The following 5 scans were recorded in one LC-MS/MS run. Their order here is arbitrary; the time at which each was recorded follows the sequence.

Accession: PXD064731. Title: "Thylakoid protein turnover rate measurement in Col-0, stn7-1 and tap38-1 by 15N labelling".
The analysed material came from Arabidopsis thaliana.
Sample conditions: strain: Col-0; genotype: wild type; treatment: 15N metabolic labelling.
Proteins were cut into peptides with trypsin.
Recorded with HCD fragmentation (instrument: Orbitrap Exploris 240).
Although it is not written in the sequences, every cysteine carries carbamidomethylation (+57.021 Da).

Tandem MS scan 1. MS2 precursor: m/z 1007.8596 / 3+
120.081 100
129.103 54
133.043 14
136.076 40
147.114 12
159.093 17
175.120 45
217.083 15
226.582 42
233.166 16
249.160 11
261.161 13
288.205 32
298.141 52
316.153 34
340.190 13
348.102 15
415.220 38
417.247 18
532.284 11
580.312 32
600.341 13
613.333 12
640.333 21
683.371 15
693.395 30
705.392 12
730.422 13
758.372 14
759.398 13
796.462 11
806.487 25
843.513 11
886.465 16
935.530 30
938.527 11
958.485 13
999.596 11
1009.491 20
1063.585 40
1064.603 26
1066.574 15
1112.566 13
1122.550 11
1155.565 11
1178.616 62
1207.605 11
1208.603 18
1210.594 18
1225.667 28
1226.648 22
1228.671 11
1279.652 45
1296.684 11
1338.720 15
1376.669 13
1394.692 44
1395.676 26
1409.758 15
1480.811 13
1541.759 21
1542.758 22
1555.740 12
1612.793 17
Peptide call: DSLVQSGAKPELIAAFDTN[+0.9840]GAELLYEIR
Est. probability: 99%
Other contenders: n/a
Interpreted peaks: 175.120 (y1+), 288.205 (y2+), 417.247 (y3+), 580.312 (y4+), 693.395 (y5+), 806.487 (y6+), 935.530 (y7+), 1063.585 (y9+), 532.284 (y9++), 1178.616 (y10+), 1279.652 (y11+), 640.333 (y11++), 1394.692 (y12+), 1541.759 (y13+), 1612.793 (y14+), 316.153 (b3+), 415.220 (b4+), 758.372 (b8+), 886.465 (b9+), 1112.566 (b11+), 1225.667 (b12+), 613.333 (b12++), 1338.720 (b13+), 1409.758 (b14+), 705.392 (b14++), 1480.811 (b15+), 1376.669 (y12-H2O+), 298.141 (b3-H2O+), 1208.603 (b12-NH3+), 217.083 (internal-DT), 340.190 (internal-PEL), 120.081 (Imm-F), 136.076 (Imm-Y), 1542.758 (y13+ isotope)
Recorded at 84.0 min

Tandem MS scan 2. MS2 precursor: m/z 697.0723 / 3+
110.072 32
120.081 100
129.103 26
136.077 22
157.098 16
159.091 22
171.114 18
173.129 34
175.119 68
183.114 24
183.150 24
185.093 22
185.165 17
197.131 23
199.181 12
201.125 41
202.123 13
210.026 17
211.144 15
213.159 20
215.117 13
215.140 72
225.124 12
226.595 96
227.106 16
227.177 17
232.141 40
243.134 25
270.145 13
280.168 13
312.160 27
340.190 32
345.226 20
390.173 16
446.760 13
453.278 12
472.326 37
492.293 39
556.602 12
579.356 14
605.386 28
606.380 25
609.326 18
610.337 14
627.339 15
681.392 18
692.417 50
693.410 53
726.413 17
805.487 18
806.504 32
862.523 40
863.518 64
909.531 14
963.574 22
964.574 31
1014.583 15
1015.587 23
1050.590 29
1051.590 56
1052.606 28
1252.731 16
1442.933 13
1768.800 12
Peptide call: ELSPSIVISLSTGLSLFLGR
Est. probability: 99%
Other contenders: n/a
Interpreted peaks: 175.119 (y1+), 232.141 (y2+), 345.226 (y3+), 492.293 (y4+), 605.386 (y5+), 692.417 (y6+), 805.487 (y7+), 862.523 (y8+), 963.574 (y9+), 1050.590 (y10+), 243.134 (b2+), 627.339 (b6+), 726.413 (b7+), 215.117 (y2-NH3+), 225.124 (b2-H2O+), 312.160 (b3-H2O+), 609.326 (b6-H2O+), 215.140 (a2+), 120.081 (Imm-F)
Recorded at 110.0 min

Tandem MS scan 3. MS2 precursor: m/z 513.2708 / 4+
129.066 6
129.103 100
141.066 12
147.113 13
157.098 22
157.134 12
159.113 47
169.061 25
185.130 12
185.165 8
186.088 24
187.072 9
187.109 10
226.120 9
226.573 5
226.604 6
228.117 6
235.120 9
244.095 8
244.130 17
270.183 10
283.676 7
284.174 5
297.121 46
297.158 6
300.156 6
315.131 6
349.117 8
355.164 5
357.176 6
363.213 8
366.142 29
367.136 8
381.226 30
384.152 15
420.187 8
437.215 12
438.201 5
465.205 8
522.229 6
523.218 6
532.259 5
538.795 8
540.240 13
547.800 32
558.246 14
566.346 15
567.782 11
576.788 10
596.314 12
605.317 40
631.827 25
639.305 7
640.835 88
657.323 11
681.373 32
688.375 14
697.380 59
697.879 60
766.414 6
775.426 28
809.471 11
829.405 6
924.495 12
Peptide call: EGQSVGVIADGIDKN[+0.9840]GKPHK
Est. probability: 99%
Other contenders: n/a
Interpreted peaks: 147.113 (y1+), 284.174 (y2+), 381.226 (y3+), 566.346 (y5+), 283.676 (y5++), 681.373 (y6+), 809.471 (y7+), 924.495 (y8+), 547.800 (y10++), 605.317 (y11++), 640.835 (y12++), 697.380 (y13++), 775.426 (y15++), 187.072 (b2+), 315.131 (b3+), 657.323 (b7+), 129.103 (y1-H2O+), 363.213 (y3-H2O+), 538.795 (y10-H2O++), 596.314 (y11-H2O++), 631.827 (y12-H2O++), 688.375 (y13-H2O++), 766.414 (y15-H2O++), 169.061 (b2-H2O+), 297.121 (b3-H2O+), 384.152 (b4-H2O+), 540.240 (b6-H2O+), 639.305 (b7-H2O+), 157.098 (internal-VG), 157.134 (internal-IA-CO), 159.113 (internal-SV-CO), 185.130 (internal-IA), 186.088 (internal-GQ), 187.109 (internal-SV), 235.120 (internal-PH), 244.095 (internal-ADG), 244.130 (internal-DK), 270.183 (internal-GVI), 300.156 (internal-IAD), 357.176 (internal-IADG), 697.879 (y13++ isotope)
Recorded at 21.8 min

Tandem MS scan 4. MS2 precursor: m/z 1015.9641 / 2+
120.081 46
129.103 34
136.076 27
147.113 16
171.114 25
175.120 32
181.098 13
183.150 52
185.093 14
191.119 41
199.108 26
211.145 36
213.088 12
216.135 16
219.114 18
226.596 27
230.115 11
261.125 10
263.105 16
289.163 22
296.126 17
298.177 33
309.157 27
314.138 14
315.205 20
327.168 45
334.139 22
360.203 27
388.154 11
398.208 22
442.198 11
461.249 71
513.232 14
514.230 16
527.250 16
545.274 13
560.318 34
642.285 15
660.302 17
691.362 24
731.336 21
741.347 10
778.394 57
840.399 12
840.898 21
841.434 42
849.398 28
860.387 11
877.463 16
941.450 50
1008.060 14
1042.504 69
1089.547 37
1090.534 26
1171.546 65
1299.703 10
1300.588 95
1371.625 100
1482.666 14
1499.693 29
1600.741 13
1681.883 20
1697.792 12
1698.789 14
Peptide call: AFN[+0.9840]PTQAEETYSMVTANR
Est. probability: 99%
Other contenders: n/a
Interpreted peaks: 175.120 (y1+), 289.163 (y2+), 360.203 (y3+), 461.249 (y4+), 560.318 (y5+), 691.362 (y6+), 778.394 (y7+), 941.450 (y8+), 1042.504 (y9+), 1171.546 (y10+), 1300.588 (y11+), 1371.625 (y12+), 1499.693 (y13+), 1600.741 (y14+), 1697.792 (y15+), 849.398 (y15++), 219.114 (b2+), 334.139 (b3+), 660.302 (b6+), 731.336 (b7+), 860.387 (b8+), 1482.666 (y13-NH3+), 741.347 (y13-H2O++), 840.399 (y15-H2O++), 514.230 (b5-H2O+), 642.285 (b6-H2O+), 191.119 (a2+), 171.114 (internal-PT-CO), 181.098 (internal-PT-H2O), 185.093 (internal-N[+0.9840]P-CO), 199.108 (internal-PT), 213.088 (internal-N[+0.9840]P), 230.115 (internal-TQ), 263.105 (internal-FN[+0.9840]), 296.126 (internal-N[+0.9840]PT-H2O), 309.157 (internal-PTQ-H2O), 314.138 (internal-N[+0.9840]PT), 327.168 (internal-PTQ), 398.208 (internal-PTQA), 442.198 (internal-N[+0.9840]PTQ), 527.250 (internal-PTQAE), 120.081 (Imm-F), 136.076 (Imm-Y), 840.898 (y15-H2O++ isotope), 1698.789 (y15+ isotope)
Recorded at 55.2 min

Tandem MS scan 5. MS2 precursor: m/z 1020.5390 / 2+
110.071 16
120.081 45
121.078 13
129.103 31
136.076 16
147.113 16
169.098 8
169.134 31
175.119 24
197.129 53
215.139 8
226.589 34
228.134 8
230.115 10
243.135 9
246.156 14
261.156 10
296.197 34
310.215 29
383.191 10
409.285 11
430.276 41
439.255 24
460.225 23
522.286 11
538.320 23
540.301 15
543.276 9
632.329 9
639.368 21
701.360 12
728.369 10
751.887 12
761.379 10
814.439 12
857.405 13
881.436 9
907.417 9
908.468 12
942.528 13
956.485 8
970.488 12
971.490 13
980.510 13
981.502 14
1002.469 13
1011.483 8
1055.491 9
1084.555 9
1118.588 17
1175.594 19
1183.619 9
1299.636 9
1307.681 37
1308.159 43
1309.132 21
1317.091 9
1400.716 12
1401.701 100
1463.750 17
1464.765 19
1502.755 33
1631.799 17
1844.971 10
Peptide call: VPVLETPEGPIFESN[+0.9840]AIAR
Est. probability: 99%
Other contenders: n/a
Interpreted peaks: 175.119 (y1+), 246.156 (y2+), 430.276 (y4+), 632.329 (y6+), 761.379 (y7+), 1118.588 (y10+), 1175.594 (y11+), 1401.701 (y13+), 701.360 (y13++), 1502.755 (y14+), 751.887 (y14++), 1631.799 (y15+), 197.129 (b2+), 296.197 (b3+), 409.285 (b4+), 538.320 (b5+), 639.368 (b6+), 169.134 (a2+), 215.139 (internal-LE-CO), 243.135 (internal-LE), 310.215 (internal-PVL), 439.255 (internal-PVLE), 540.301 (internal-PVLET), 120.081 (Imm-F)
Recorded at 65.5 min